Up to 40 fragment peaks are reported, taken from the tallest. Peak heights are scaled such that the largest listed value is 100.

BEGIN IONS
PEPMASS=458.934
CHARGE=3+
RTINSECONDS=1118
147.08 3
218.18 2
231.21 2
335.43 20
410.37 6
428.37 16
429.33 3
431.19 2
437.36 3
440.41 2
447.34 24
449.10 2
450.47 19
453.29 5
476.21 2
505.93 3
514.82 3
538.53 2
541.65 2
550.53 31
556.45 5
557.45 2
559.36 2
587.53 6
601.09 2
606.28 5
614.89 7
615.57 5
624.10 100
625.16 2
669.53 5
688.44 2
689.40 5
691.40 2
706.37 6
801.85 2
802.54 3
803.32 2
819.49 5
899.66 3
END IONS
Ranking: {"KFAETEIKPIAK": "90%"}
Mods: none; Theoretical neutral mass: 1373.7919 Da; Share of listed intensity explained: 73%; Bonds covered: 9 of 11; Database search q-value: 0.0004; Protein match: Acyl-CoA dehydrogenase (acdA_1, A0A136WBL6); Taxon: Anaerotignum neopropionicum; Observed mass: 1373.780 Da; Order not fixed by the main ion series: T5-E6, P9-I10
Annotated peaks:
624.10 → y11 2+
550.53 → y10 2+
335.43 → y6 2+
450.47 → y8 2+
428.37 → y4
706.37 → b6
556.45 → y5
689.40 → b6-NH3
819.49 → b7
669.53 → y6
147.08 → y1
505.93 → y9-H2O 2+
899.66 → y8
514.82 → y9 2+
429.33 → y4 iso1
557.45 → y5 iso1
476.21 → b4
218.18 → y2

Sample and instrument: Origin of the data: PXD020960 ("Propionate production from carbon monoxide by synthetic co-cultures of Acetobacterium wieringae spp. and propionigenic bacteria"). The study covers Acetobacterium wieringae and Anaerotignum neopropionicum DSM 3847. Conditions of this sample: strain: Acetobacterium wieringae strain JM + Anaerotignum neopropionicum DSM 3847; material: cell pellet; treatment: carbon monoxide with 20 mM acetate; medium: basal medium with 1 mM formate, 0.1 g/L yeast extract, 20 mM acetate, CO/N2/CO2 (50:30:20) headspace; time: day 15; extract: SDS lysate, in-gel trypsin digest; fraction: gel slice 1. Enzyme used for proteolysis: trypsin. Measured on LTQ Orbitrap (CID). Low-resolution MS/MS; allow 0.5 m/z on fragment masses.